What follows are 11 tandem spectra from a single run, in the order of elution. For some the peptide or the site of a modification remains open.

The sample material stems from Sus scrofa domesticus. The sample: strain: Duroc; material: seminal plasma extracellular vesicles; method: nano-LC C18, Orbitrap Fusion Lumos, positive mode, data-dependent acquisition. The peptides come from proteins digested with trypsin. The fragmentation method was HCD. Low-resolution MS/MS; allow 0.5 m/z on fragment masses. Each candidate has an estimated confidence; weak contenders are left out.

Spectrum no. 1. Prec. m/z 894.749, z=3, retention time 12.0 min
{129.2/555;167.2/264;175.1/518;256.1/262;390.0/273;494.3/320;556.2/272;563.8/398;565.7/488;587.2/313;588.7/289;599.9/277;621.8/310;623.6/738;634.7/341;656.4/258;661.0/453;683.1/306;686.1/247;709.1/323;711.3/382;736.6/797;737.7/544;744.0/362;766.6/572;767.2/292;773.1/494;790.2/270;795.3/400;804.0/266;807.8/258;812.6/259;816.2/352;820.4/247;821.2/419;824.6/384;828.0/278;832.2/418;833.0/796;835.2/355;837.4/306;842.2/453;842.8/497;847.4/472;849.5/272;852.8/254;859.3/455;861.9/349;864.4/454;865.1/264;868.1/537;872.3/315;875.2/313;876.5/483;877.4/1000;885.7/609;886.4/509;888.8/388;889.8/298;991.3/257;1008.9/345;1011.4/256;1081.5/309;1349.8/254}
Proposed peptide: WSPRTSFYQERLDSC[Carbamidomethyl]DFYPAR at M+1 - low
Assignments:
{129.2/555 "?";167.2/264 "?";175.1/518 "y1+";256.1/262 "b2-H2O+";390.0/273 "?";494.3/320 "?";556.2/272 "?";563.8/398 "?";565.7/488 "?";587.2/313 "?";588.7/289 "?";599.9/277 "?";621.8/310 "?";623.6/738 "?";634.7/341 "?";656.4/258 "y15+++";661.0/453 "?";683.1/306 "?";686.1/247 "?";709.1/323 "?";711.3/382 "?";736.6/797 "?";737.7/544 "?";744.0/362 "?";766.6/572 "?";767.2/292 "b12-H2O++";773.1/494 "?";790.2/270 "?";795.3/400 "?";804.0/266 "?";807.8/258 "?";812.6/259 "?";816.2/352 "?";820.4/247 "?";821.2/419 "?";824.6/384 "?";828.0/278 "?";832.2/418 "?";833.0/796 "?";835.2/355 "?";837.4/306 "?";842.2/453 "?";842.8/497 "?";847.4/472 "?";849.5/272 "?";852.8/254 "?";859.3/455 "?";861.9/349 "?";864.4/454 "?";865.1/264 "?";868.1/537 "?";872.3/315 "?";875.2/313 "?";876.5/483 "?";877.4/1000 "b14++";885.7/609 "?";886.4/509 "?";888.8/388 "prec-H2O+++";889.8/298 "?";991.3/257 "?";1008.9/345 "?";1011.4/256 "?";1081.5/309 "?";1349.8/254 "?"}

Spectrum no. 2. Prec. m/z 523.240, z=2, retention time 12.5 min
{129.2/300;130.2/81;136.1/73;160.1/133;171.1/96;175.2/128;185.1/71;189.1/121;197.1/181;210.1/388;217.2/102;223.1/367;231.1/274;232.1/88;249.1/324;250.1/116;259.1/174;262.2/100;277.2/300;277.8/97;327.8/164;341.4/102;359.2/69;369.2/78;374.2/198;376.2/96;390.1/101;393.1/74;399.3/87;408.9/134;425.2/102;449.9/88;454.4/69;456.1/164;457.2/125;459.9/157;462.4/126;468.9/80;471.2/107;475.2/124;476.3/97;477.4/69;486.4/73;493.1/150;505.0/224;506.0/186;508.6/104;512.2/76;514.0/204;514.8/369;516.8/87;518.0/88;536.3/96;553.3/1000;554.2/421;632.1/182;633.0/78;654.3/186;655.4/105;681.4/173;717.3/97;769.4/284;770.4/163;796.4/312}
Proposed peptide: EFDTPGHSR - high
Elemental formula: C44H64N14O16
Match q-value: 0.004
Taxon: Sus scrofa
Assignments:
{129.2/300 "?";130.2/81 "?";136.1/73 "?";160.1/133 "?";171.1/96 "?";175.2/128 "y1+";185.1/71 "?";189.1/121 "?";197.1/181 "?";210.1/388 "?";217.2/102 "?";223.1/367 "?";231.1/274 "?";232.1/88 "?";249.1/324 "a2+";250.1/116 "?";259.1/174 "b2-H2O+";262.2/100 "y2+";277.2/300 "b2+ or y5++";277.8/97 "?";327.8/164 "y6++";341.4/102 "?";359.2/69 "?";369.2/78 "?";374.2/198 "?";376.2/96 "?";390.1/101 "?";393.1/74 "?";399.3/87 "y3+";408.9/134 "?";425.2/102 "?";449.9/88 "?";454.4/69 "?";456.1/164 "y4+";457.2/125 "?";459.9/157 "?";462.4/126 "?";468.9/80 "?";471.2/107 "?";475.2/124 "b4-H2O+";476.3/97 "?";477.4/69 "?";486.4/73 "?";493.1/150 "b4+";505.0/224 "?";506.0/186 "?";508.6/104 "?";512.2/76 "?";514.0/204 "?";514.8/369 "?";516.8/87 "?";518.0/88 "?";536.3/96 "?";553.3/1000 "y5+";554.2/421 "y5+ isotope";632.1/182 "?";633.0/78 "?";654.3/186 "y6+";655.4/105 "y6+ isotope";681.4/173 "?";717.3/97 "?";769.4/284 "y7+";770.4/163 "y7+ isotope";796.4/312 "?"}

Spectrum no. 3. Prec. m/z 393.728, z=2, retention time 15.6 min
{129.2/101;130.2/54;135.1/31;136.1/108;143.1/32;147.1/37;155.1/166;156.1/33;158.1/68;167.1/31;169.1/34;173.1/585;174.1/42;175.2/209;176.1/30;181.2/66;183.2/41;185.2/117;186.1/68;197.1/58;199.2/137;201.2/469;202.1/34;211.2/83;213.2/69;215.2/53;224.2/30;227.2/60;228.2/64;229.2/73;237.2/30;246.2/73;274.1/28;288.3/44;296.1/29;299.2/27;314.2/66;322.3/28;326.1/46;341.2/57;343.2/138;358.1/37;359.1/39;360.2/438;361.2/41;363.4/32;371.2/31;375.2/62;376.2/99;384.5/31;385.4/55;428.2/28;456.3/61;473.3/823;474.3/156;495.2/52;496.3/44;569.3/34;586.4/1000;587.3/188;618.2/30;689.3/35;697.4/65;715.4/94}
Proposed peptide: AEIINAR - high
Elemental formula: C33H59N11O11
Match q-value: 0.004
Assignments:
{129.2/101 "?";130.2/54 "?";135.1/31 "?";136.1/108 "?";143.1/32 "?";147.1/37 "?";155.1/166 "?";156.1/33 "?";158.1/68 "y1-NH3+";167.1/31 "?";169.1/34 "?";173.1/585 "a2+";174.1/42 "?";175.2/209 "y1+";176.1/30 "?";181.2/66 "?";183.2/41 "b2-H2O+";185.2/117 "?";186.1/68 "?";197.1/58 "?";199.2/137 "?";201.2/469 "b2+";202.1/34 "?";211.2/83 "?";213.2/69 "?";215.2/53 "?";224.2/30 "?";227.2/60 "?";228.2/64 "y2-H2O+";229.2/73 "y2-NH3+";237.2/30 "?";246.2/73 "y2+";274.1/28 "?";288.3/44 "?";296.1/29 "b3-H2O+";299.2/27 "?";314.2/66 "b3+";322.3/28 "?";326.1/46 "?";341.2/57 "?";343.2/138 "y3-NH3+";358.1/37 "?";359.1/39 "?";360.2/438 "y3+";361.2/41 "y3+ isotope";363.4/32 "?";371.2/31 "?";375.2/62 "?";376.2/99 "?";384.5/31 "?";385.4/55 "?";428.2/28 "?";456.3/61 "y4-NH3+";473.3/823 "y4+";474.3/156 "y4+ isotope";495.2/52 "?";496.3/44 "?";569.3/34 "?";586.4/1000 "y5+";587.3/188 "y5+ isotope";618.2/30 "?";689.3/35 "?";697.4/65 "?";715.4/94 "y6+"}

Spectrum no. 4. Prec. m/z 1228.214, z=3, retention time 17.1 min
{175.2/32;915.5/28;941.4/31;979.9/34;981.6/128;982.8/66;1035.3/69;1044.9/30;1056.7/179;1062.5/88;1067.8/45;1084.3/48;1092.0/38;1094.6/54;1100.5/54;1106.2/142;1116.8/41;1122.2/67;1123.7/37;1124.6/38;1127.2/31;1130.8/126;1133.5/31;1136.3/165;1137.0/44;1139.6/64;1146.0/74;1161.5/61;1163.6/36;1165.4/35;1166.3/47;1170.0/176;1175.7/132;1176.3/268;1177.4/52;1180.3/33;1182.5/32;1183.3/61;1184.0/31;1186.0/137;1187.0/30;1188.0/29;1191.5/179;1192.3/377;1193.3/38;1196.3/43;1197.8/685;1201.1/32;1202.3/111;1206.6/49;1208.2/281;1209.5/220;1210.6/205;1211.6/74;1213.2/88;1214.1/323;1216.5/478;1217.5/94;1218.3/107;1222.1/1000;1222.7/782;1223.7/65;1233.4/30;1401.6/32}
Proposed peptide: C[Carbamidomethyl]DNC[Carbamidomethyl]RRPGAELGPEGSTGHSYN[Deamidated]QYSQRYHQR at M+1 - very low or C[Carbamidomethyl]DN[Deamidated]C[Carbamidomethyl]RRPGAELGPEGSTGHSYNQYSQRYHQR at M+1 - very low or C[Carbamidomethyl]DNC[Carbamidomethyl]RRPGAELGPEGSTGHSYNQYSQRYHQR at M+2 - very low or C[Carbamidomethyl]DNC[Carbamidomethyl]RRPGAELGPEGSTGHSYNQYSQ[Deamidated]RYHQR at M+1 - very low
Deamidation and a 13C precursor both add about 1 Da.
Assignments, taking the likeliest candidate:
{175.2/32 "y1+";915.5/28 "?";941.4/31 "b7-H2O+";979.9/34 "?";981.6/128 "?";982.8/66 "?";1035.3/69 "?";1044.9/30 "?";1056.7/179 "?";1062.5/88 "?";1067.8/45 "?";1084.3/48 "?";1092.0/38 "?";1094.6/54 "?";1100.5/54 "?";1106.2/142 "?";1116.8/41 "?";1122.2/67 "?";1123.7/37 "?";1124.6/38 "?";1127.2/31 "?";1130.8/126 "?";1133.5/31 "?";1136.3/165 "y29+++";1137.0/44 "?";1139.6/64 "?";1146.0/74 "?";1161.5/61 "?";1163.6/36 "?";1165.4/35 "?";1166.3/47 "?";1170.0/176 "b30+++";1175.7/132 "?";1176.3/268 "?";1177.4/52 "?";1180.3/33 "?";1182.5/32 "?";1183.3/61 "?";1184.0/31 "?";1186.0/137 "?";1187.0/30 "?";1188.0/29 "?";1191.5/179 "?";1192.3/377 "?";1193.3/38 "?";1196.3/43 "?";1197.8/685 "?";1201.1/32 "?";1202.3/111 "?";1206.6/49 "?";1208.2/281 "?";1209.5/220 "?";1210.6/205 "?";1211.6/74 "?";1213.2/88 "?";1214.1/323 "?";1216.5/478 "b10+";1217.5/94 "b10+ isotope";1218.3/107 "?";1222.1/1000 "prec-H2O+++";1222.7/782 "?";1223.7/65 "?";1233.4/30 "?";1401.6/32 "?"}

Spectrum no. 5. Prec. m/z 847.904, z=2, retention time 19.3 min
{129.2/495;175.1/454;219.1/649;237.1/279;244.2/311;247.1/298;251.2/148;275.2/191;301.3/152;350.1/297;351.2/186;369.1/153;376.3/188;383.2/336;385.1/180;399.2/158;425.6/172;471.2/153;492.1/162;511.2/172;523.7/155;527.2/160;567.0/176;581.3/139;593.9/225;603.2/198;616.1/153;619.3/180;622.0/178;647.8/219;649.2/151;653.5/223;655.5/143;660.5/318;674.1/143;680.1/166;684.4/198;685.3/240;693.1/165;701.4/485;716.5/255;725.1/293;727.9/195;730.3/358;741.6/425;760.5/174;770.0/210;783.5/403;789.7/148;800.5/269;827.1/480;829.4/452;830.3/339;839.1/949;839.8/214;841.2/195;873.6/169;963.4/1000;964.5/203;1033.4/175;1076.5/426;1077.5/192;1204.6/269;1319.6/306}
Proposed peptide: FVEDQIYC[Carbamidomethyl]EKHAR - high
Elemental formula: C74H111N21O23S
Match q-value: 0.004
Assignments:
{129.2/495 "?";175.1/454 "y1+";219.1/649 "a2+";237.1/279 "?";244.2/311 "?";247.1/298 "b2+";251.2/148 "?";275.2/191 "?";301.3/152 "?";350.1/297 "?";351.2/186 "?";369.1/153 "?";376.3/188 "b3+";383.2/336 "y3+";385.1/180 "?";399.2/158 "?";425.6/172 "?";471.2/153 "?";492.1/162 "?";511.2/172 "y4+";523.7/155 "?";527.2/160 "?";567.0/176 "?";581.3/139 "?";593.9/225 "?";603.2/198 "?";616.1/153 "?";619.3/180 "b5+";622.0/178 "?";647.8/219 "?";649.2/151 "?";653.5/223 "?";655.5/143 "?";660.5/318 "y10++";674.1/143 "?";680.1/166 "?";684.4/198 "?";685.3/240 "?";693.1/165 "?";701.4/485 "?";716.5/255 "?";725.1/293 "?";727.9/195 "?";730.3/358 "?";741.6/425 "?";760.5/174 "?";770.0/210 "?";783.5/403 "?";789.7/148 "?";800.5/269 "y6+";827.1/480 "?";829.4/452 "?";830.3/339 "?";839.1/949 "prec-H2O++";839.8/214 "?";841.2/195 "?";873.6/169 "?";963.4/1000 "y7+";964.5/203 "y7+ isotope";1033.4/175 "?";1076.5/426 "y8+";1077.5/192 "y8+ isotope";1204.6/269 "y9+";1319.6/306 "y10+"}

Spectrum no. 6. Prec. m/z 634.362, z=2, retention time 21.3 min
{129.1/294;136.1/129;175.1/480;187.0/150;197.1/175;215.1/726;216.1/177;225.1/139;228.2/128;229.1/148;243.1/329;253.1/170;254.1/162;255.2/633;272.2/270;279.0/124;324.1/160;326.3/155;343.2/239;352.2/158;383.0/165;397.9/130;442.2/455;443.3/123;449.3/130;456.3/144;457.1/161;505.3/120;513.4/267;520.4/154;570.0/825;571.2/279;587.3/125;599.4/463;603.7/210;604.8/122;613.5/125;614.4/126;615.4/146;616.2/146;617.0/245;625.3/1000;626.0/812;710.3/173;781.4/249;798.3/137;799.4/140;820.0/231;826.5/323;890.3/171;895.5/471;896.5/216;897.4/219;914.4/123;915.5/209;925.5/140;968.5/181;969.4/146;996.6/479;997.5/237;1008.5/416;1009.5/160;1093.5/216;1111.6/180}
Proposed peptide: EIINAREVAPR - high
Elemental formula: C54H94N18O17
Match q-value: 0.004
Assignments:
{129.1/294 "?";136.1/129 "?";175.1/480 "y1+";187.0/150 "?";197.1/175 "?";215.1/726 "a2+";216.1/177 "?";225.1/139 "b2-H2O+";228.2/128 "?";229.1/148 "?";243.1/329 "b2+";253.1/170 "?";254.1/162 "?";255.2/633 "?";272.2/270 "y2+";279.0/124 "?";324.1/160 "?";326.3/155 "?";343.2/239 "y3+";352.2/158 "?";383.0/165 "?";397.9/130 "?";442.2/455 "y4+";443.3/123 "y4+ isotope";449.3/130 "?";456.3/144 "?";457.1/161 "?";505.3/120 "?";513.4/267 "y9++";520.4/154 "?";570.0/825 "y10++";571.2/279 "?";587.3/125 "?";599.4/463 "?";603.7/210 "?";604.8/122 "?";613.5/125 "?";614.4/126 "?";615.4/146 "?";616.2/146 "?";617.0/245 "?";625.3/1000 "prec-H2O++";626.0/812 "?";710.3/173 "?";781.4/249 "y7-NH3+";798.3/137 "y7+";799.4/140 "?";820.0/231 "?";826.5/323 "b7+";890.3/171 "?";895.5/471 "y8-NH3+";896.5/216 "y8-NH3+ isotope";897.4/219 "?";914.4/123 "?";915.5/209 "?";925.5/140 "b8+";968.5/181 "a9+";969.4/146 "?";996.6/479 "b9+";997.5/237 "b9+ isotope";1008.5/416 "y9-NH3+";1009.5/160 "y9-NH3+ isotope";1093.5/216 "b10+";1111.6/180 "?"}

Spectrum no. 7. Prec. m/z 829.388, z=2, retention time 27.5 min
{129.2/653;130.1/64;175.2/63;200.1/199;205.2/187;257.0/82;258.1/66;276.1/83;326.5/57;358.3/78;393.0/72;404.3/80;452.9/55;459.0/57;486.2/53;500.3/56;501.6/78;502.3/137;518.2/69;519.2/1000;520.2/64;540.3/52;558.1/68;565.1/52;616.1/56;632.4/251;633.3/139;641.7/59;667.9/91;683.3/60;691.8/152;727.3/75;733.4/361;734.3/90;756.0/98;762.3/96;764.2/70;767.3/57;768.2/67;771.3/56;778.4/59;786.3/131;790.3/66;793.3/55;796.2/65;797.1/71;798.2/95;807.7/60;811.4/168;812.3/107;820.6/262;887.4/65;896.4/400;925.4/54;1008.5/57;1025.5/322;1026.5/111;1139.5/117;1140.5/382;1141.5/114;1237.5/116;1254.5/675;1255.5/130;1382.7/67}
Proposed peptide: FGAKNDEYTLPC[Carbamidomethyl]SR - high
Elemental formula: C71H108N20O24S
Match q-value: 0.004
Assignments:
{129.2/653 "?";130.1/64 "?";175.2/63 "y1+";200.1/199 "?";205.2/187 "b2+";257.0/82 "?";258.1/66 "?";276.1/83 "b3+";326.5/57 "?";358.3/78 "?";393.0/72 "?";404.3/80 "b4+";452.9/55 "?";459.0/57 "?";486.2/53 "?";500.3/56 "b5-H2O+";501.6/78 "?";502.3/137 "y4-NH3+";518.2/69 "b5+";519.2/1000 "y4+";520.2/64 "y4+ isotope";540.3/52 "?";558.1/68 "?";565.1/52 "?";616.1/56 "b6-NH3+";632.4/251 "y5+";633.3/139 "b6+";641.7/59 "?";667.9/91 "?";683.3/60 "?";691.8/152 "y11++";727.3/75 "y12++";733.4/361 "y6+";734.3/90 "y6+ isotope";756.0/98 "y13++";762.3/96 "b7+";764.2/70 "?";767.3/57 "?";768.2/67 "?";771.3/56 "?";778.4/59 "?";786.3/131 "?";790.3/66 "?";793.3/55 "?";796.2/65 "?";797.1/71 "?";798.2/95 "?";807.7/60 "?";811.4/168 "?";812.3/107 "?";820.6/262 "prec-H2O++";887.4/65 "?";896.4/400 "y7+";925.4/54 "b8+";1008.5/57 "?";1025.5/322 "y8+";1026.5/111 "b9+";1139.5/117 "b10+";1140.5/382 "y9+";1141.5/114 "y9+ isotope";1237.5/116 "y10-NH3+";1254.5/675 "y10+";1255.5/130 "y10+ isotope";1382.7/67 "y11+"}

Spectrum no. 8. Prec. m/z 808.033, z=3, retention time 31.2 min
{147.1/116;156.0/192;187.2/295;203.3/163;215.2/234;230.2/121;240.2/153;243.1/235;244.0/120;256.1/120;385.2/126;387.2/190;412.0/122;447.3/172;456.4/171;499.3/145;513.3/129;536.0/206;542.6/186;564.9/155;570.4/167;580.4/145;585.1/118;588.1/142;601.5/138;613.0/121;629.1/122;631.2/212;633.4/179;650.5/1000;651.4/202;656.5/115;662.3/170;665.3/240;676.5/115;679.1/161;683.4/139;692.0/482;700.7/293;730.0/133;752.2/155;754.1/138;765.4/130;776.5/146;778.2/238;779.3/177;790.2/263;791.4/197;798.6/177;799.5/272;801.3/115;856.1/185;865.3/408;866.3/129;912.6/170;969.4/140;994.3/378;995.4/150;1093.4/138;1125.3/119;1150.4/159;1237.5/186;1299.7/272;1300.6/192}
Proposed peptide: [Formyl]-RQEKISAAASDSGVESFDEGSSH - low or RQEK[Formyl]ISAAASDSGVESFDEGSSH - low
Too few site-determining ions to place the modification firmly.
Assignments, taking the likeliest candidate:
{147.1/116 "?";156.0/192 "y1+";187.2/295 "?";203.3/163 "?";215.2/234 "?";230.2/121 "?";240.2/153 "?";243.1/235 "y2+";244.0/120 "?";256.1/120 "?";385.2/126 "?";387.2/190 "y4+";412.0/122 "?";447.3/172 "?";456.4/171 "?";499.3/145 "?";513.3/129 "?";536.0/206 "b10++";542.6/186 "?";564.9/155 "?";570.4/167 "b4+";580.4/145 "?";585.1/118 "?";588.1/142 "?";601.5/138 "?";613.0/121 "?";629.1/122 "?";631.2/212 "y6+";633.4/179 "?";650.5/1000 "?";651.4/202 "?";656.5/115 "?";662.3/170 "?";665.3/240 "b13++ or b5-H2O+";676.5/115 "?";679.1/161 "?";683.4/139 "b5+";692.0/482 "?";700.7/293 "?";730.0/133 "?";752.2/155 "?";754.1/138 "?";765.4/130 "?";776.5/146 "?";778.2/238 "y7+";779.3/177 "?";790.2/263 "?";791.4/197 "?";798.6/177 "?";799.5/272 "?";801.3/115 "?";856.1/185 "?";865.3/408 "y8+";866.3/129 "y8+ isotope";912.6/170 "b8+";969.4/140 "?";994.3/378 "y9+";995.4/150 "y9+ isotope";1093.4/138 "y10+";1125.3/119 "?";1150.4/159 "y11+";1237.5/186 "y12+";1299.7/272 "?";1300.6/192 "?"}

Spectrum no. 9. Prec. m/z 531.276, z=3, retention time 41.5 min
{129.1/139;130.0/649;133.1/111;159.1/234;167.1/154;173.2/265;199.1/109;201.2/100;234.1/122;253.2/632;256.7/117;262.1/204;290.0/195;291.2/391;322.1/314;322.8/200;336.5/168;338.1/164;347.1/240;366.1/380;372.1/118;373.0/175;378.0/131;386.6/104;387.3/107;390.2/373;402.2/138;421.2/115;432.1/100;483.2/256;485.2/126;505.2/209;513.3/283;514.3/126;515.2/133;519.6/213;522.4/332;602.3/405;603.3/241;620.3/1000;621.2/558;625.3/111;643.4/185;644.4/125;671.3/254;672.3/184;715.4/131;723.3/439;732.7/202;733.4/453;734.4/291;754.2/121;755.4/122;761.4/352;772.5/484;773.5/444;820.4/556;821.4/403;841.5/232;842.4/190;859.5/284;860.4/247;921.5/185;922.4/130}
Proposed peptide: AGSRIWTSIDDVGSK - high
Elemental formula: C68H110N20O24
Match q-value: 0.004
Taxon: Sus scrofa
Assignments:
{129.1/139 "b2+";130.0/649 "y1-NH3+";133.1/111 "?";159.1/234 "imm(W)";167.1/154 "?";173.2/265 "?";199.1/109 "?";201.2/100 "?";234.1/122 "y2+";253.2/632 "y5++";256.7/117 "?";262.1/204 "?";290.0/195 "?";291.2/391 "y3+";322.1/314 "?";322.8/200 "?";336.5/168 "b6++";338.1/164 "?";347.1/240 "?";366.1/380 "?";372.1/118 "b4+";373.0/175 "?";378.0/131 "?";386.6/104 "?";387.3/107 "?";390.2/373 "y4+";402.2/138 "?";421.2/115 "b8-H2O++";432.1/100 "?";483.2/256 "?";485.2/126 "b5+";505.2/209 "y5+";513.3/283 "?";514.3/126 "?";515.2/133 "?";519.6/213 "?";522.4/332 "?";602.3/405 "?";603.3/241 "?";620.3/1000 "y6+";621.2/558 "?";625.3/111 "?";643.4/185 "a6+";644.4/125 "?";671.3/254 "b6+";672.3/184 "?";715.4/131 "?";723.3/439 "b14++";732.7/202 "y13++";733.4/453 "y7+";734.4/291 "?";754.2/121 "?";755.4/122 "?";761.4/352 "y14++";772.5/484 "b7+";773.5/444 "?";820.4/556 "y8+";821.4/403 "?";841.5/232 "b8-H2O+";842.4/190 "?";859.5/284 "b8+";860.4/247 "?";921.5/185 "y9+";922.4/130 "y9+ isotope"}

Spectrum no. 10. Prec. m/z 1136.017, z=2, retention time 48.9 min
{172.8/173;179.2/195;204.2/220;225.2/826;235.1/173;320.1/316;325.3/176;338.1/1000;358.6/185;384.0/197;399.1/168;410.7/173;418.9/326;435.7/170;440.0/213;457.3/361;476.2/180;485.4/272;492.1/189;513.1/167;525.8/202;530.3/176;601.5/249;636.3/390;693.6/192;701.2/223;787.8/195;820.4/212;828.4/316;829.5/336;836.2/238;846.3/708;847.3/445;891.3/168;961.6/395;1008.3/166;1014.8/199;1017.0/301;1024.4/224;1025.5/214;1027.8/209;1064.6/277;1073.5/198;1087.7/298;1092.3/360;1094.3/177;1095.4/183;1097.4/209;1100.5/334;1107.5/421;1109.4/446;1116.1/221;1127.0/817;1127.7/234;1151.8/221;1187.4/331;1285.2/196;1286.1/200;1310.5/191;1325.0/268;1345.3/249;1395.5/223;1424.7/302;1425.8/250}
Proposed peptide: SHLFFC[Carbamidomethyl]TREMDPIC[Carbamidomethyl]GTNGK at M+1 - high
Elemental formula: C96H148N28O30S3
Assignments:
{172.8/173 "?";179.2/195 "?";204.2/220 "y2+";225.2/826 "b2+";235.1/173 "?";320.1/316 "b3-H2O+";325.3/176 "?";338.1/1000 "b3+";358.6/185 "?";384.0/197 "?";399.1/168 "?";410.7/173 "?";418.9/326 "?";435.7/170 "?";440.0/213 "?";457.3/361 "a4+";476.2/180 "y5+";485.4/272 "b4+";492.1/189 "?";513.1/167 "?";525.8/202 "?";530.3/176 "?";601.5/249 "?";636.3/390 "y6+";693.6/192 "?";701.2/223 "?";787.8/195 "?";820.4/212 "?";828.4/316 "?";829.5/336 "?";836.2/238 "?";846.3/708 "y8+";847.3/445 "y8+ isotope";891.3/168 "?";961.6/395 "y9+";1008.3/166 "?";1014.8/199 "?";1017.0/301 "?";1024.4/224 "?";1025.5/214 "?";1027.8/209 "?";1064.6/277 "?";1073.5/198 "?";1087.7/298 "?";1092.3/360 "y10+ or y18++";1094.3/177 "?";1095.4/183 "?";1097.4/209 "?";1100.5/334 "?";1107.5/421 "?";1109.4/446 "?";1116.1/221 "?";1127.0/817 "prec-H2O++";1127.7/234 "?";1151.8/221 "?";1187.4/331 "?";1285.2/196 "?";1286.1/200 "?";1310.5/191 "?";1325.0/268 "?";1345.3/249 "?";1395.5/223 "?";1424.7/302 "b11+";1425.8/250 "b11+ isotope"}

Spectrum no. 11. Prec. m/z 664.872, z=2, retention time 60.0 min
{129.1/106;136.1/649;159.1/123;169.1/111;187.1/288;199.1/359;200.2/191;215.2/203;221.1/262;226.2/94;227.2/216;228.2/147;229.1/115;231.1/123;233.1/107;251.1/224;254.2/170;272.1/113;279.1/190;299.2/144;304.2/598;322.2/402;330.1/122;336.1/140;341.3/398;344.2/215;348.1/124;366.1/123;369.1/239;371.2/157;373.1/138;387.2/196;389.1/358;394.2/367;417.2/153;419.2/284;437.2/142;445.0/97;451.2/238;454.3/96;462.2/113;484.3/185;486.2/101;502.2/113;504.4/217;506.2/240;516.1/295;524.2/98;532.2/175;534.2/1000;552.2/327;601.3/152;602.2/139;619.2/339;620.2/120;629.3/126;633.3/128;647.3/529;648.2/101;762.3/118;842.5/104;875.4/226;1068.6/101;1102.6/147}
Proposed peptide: LINLLEEKDLE - fairly high
Elemental formula: C59H101N13O21
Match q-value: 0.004
Taxon: Sus scrofa
Assignments:
{129.1/106 "?";136.1/649 "?";159.1/123 "?";169.1/111 "?";187.1/288 "?";199.1/359 "a2+";200.2/191 "?";215.2/203 "?";221.1/262 "?";226.2/94 "?";227.2/216 "b2+";228.2/147 "?";229.1/115 "?";231.1/123 "?";233.1/107 "?";251.1/224 "?";254.2/170 "?";272.1/113 "?";279.1/190 "?";299.2/144 "?";304.2/598 "?";322.2/402 "?";330.1/122 "?";336.1/140 "?";341.3/398 "b3+";344.2/215 "?";348.1/124 "?";366.1/123 "?";369.1/239 "?";371.2/157 "?";373.1/138 "?";387.2/196 "?";389.1/358 "?";394.2/367 "?";417.2/153 "?";419.2/284 "?";437.2/142 "b4-NH3+";445.0/97 "?";451.2/238 "?";454.3/96 "b4+";462.2/113 "?";484.3/185 "?";486.2/101 "?";502.2/113 "?";504.4/217 "y4+";506.2/240 "?";516.1/295 "?";524.2/98 "?";532.2/175 "?";534.2/1000 "?";552.2/327 "y9++";601.3/152 "?";602.2/139 "?";619.2/339 "?";620.2/120 "?";629.3/126 "?";633.3/128 "y5+";647.3/529 "?";648.2/101 "?";762.3/118 "y6+";842.5/104 "?";875.4/226 "y7+";1068.6/101 "b9+";1102.6/147 "y9+"}